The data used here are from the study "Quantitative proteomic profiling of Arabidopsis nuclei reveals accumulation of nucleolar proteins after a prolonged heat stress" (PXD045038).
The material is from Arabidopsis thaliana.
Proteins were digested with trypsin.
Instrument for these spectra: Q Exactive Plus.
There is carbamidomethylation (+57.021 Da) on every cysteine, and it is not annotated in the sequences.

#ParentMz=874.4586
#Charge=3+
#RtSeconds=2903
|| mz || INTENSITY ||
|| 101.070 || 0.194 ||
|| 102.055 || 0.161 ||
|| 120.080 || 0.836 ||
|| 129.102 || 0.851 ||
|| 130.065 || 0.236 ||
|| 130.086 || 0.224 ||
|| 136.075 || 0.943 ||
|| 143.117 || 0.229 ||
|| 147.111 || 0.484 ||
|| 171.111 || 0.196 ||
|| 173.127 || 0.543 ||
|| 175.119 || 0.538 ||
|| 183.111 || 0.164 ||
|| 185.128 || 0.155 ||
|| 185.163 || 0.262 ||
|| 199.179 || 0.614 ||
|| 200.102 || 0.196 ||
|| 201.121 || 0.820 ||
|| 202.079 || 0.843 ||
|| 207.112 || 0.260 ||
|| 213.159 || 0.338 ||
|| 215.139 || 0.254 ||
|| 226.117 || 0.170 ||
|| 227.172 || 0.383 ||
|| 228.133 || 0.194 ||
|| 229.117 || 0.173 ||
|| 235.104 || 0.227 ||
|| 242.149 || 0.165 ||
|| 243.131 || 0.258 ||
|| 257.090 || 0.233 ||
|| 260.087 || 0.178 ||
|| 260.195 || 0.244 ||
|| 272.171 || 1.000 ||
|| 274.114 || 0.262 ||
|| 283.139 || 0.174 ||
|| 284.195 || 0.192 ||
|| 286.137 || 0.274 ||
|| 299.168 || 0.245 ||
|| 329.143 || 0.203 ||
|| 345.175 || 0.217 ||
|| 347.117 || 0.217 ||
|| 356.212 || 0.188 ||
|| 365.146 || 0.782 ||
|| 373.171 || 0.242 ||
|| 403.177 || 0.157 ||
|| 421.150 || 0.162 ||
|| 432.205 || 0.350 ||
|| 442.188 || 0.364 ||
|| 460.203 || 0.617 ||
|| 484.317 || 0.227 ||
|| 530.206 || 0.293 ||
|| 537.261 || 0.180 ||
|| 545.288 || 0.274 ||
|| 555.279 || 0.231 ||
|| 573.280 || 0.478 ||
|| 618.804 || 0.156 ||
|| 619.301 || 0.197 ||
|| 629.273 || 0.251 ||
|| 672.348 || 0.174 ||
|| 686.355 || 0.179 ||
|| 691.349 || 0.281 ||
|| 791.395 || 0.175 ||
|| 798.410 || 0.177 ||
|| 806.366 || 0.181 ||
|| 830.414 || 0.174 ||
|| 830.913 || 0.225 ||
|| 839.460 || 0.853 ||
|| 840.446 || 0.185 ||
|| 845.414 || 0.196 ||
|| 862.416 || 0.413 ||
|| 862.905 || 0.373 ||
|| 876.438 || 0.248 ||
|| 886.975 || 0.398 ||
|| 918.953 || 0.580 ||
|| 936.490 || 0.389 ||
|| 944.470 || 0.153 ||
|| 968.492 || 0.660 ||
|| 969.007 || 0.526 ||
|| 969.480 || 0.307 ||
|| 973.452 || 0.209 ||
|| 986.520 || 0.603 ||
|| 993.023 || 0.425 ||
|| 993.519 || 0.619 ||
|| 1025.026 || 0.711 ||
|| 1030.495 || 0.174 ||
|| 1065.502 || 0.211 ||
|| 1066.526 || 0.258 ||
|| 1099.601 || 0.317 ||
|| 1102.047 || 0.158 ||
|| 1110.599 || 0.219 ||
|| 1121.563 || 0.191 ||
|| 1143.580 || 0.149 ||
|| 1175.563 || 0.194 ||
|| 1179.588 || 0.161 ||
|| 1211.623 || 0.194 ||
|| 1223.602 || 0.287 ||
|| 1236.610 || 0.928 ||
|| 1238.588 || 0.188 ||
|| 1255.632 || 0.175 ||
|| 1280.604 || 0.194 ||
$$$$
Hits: {"ISSDGIIVLSM(ox)EIM(ox)RPGVSENTLK": 0.90}
Elemental formula: C111H193N29O39S2
Precursor mass error: +3.3 ppm
Explained intensity: 34%
Bond coverage: 10 of 23
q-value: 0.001
Measured neutral mass: 2620.354 Da
Order not shown by the fragments: I1-S2, S3-D4, S10-V18, S19-T22
Assignments:
| m/z | ion |
|---|---|
| 102.06 | imm E |
| 129.10 | y1-18 |
| 130.09 | y1-17 |
| 147.11 | y1 |
| 173.13 | a2 |
| 183.11 | b2-18 |
| 201.12 | b2 |
| 260.09 | internal SDG |
| 260.20 | y2 |
| 284.20 | internal GII |
| 286.14 | internal DGI |
| 347.12 | internal SSDG |
| 373.17 | internal SDGI |
| 403.18 | b4 |
| 432.21 | a5 |
| 442.19 | b5-18 |
| 460.20 | b5 |
| 545.29 | a6 |
| 555.28 | b6-18 |
| 573.28 | b6 |
| 672.35 | y12-17^2+ |
| 686.36 | b7 |
| 691.35 | y6 |
| 830.41 | y8-17 |
| 830.91 | b15-17^2+ |
| 862.42 | y15^2+ |
| 918.95 | y16^2+ |
| 936.49 | y17-64^2+ |
| 968.49 | y17^2+ |
| 1025.03 | y18^2+ |
| 1065.50 | b20-17^2+ |